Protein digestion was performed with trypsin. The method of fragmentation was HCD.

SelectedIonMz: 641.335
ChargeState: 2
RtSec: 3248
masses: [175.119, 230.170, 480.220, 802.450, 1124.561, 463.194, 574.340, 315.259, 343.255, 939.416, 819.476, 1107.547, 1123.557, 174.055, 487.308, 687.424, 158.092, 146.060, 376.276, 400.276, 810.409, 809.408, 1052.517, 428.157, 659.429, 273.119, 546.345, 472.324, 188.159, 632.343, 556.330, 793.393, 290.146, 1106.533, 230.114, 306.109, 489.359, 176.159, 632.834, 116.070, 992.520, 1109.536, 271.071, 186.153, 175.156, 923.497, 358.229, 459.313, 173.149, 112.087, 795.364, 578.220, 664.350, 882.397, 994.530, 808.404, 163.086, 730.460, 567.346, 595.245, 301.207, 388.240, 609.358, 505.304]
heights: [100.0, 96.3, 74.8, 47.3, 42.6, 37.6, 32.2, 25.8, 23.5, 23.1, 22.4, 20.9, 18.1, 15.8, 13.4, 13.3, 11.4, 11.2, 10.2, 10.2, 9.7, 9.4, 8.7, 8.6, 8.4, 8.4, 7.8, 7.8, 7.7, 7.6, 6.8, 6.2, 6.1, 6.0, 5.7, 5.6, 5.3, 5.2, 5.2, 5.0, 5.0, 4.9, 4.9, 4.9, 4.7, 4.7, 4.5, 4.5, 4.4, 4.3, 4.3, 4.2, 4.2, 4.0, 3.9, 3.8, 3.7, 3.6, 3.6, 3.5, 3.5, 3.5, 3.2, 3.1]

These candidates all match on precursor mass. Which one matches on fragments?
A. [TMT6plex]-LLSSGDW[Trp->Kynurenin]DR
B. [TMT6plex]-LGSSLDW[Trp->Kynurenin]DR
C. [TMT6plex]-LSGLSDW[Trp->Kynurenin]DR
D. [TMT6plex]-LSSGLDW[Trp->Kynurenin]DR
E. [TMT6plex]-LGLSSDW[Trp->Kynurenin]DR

B: [TMT6plex]-LGSSLDW[Trp->Kynurenin]DR. b and y ions matched: 10 for A, 15 for B, 12 for C, 11 for D and 12 for E.

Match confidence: probable
Fragment assignments:
112.087 → Imm-R-NH3
158.092 → y1-NH3
175.119 → y1
230.170 → tag ion
273.119 → y2-NH3
290.146 → y2
306.109 → internal-DW[Trp->Kynurenin]
315.259 → a1
343.255 → b1
400.276 → b2
459.313 → a3
463.194 → y3-NH3
480.220 → y3
487.308 → b3
546.345 → a4
556.330 → b4-H2O
574.340 → b4
578.220 → y4-NH3
595.245 → y4
659.429 → a5
687.424 → b5
795.364 → y6
802.450 → b6
882.397 → y7
939.416 → y8
992.520 → b7
1107.547 → b8